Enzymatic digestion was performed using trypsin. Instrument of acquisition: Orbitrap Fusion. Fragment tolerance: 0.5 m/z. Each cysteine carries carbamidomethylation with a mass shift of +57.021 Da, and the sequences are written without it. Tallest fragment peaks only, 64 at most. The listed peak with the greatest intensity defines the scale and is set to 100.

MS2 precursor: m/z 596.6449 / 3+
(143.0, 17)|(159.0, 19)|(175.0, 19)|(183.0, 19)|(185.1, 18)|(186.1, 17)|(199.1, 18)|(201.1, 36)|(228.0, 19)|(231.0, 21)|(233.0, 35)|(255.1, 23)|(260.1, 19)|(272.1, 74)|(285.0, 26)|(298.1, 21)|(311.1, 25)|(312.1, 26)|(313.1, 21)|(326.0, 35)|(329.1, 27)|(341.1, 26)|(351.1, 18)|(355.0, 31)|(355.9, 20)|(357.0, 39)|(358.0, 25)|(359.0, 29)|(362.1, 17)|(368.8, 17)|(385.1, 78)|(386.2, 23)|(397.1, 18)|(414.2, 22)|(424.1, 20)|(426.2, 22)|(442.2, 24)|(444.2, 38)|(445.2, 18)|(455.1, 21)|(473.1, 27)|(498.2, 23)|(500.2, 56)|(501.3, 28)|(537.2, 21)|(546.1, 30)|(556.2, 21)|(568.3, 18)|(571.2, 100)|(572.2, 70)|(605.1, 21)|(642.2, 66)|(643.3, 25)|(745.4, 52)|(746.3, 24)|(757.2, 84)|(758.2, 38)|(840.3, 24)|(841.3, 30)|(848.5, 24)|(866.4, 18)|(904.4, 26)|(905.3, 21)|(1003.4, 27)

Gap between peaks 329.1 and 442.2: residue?
The observed gap, 113.1, agrees with the residue mass of leucine or isoleucine (L/I), 113.1.

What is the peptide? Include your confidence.
  TGLGIITEVM(ox)DAADLPR [near certain, 99%]

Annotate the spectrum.
159.0 -> b2; 175.0 -> y1; 272.1 -> y2 or b3; 311.1 -> b4-H2O; 329.1 -> b4; 385.1 -> y3; 386.2 -> y3 isotope; 414.2 -> a5; 442.2 -> b5; 500.2 -> y4; 537.2 -> b6-H2O; 571.2 -> y5; 642.2 -> y6; 643.3 -> y6 isotope; 757.2 -> y7; 758.2 -> y7 isotope; 866.4 -> b9-H2O; 904.4 -> y8; 1003.4 -> y9

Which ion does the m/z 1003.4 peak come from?
Ion y9 is the peak at m/z 1003.4: the last 9 residues (VMDAADLPR), charge 1+.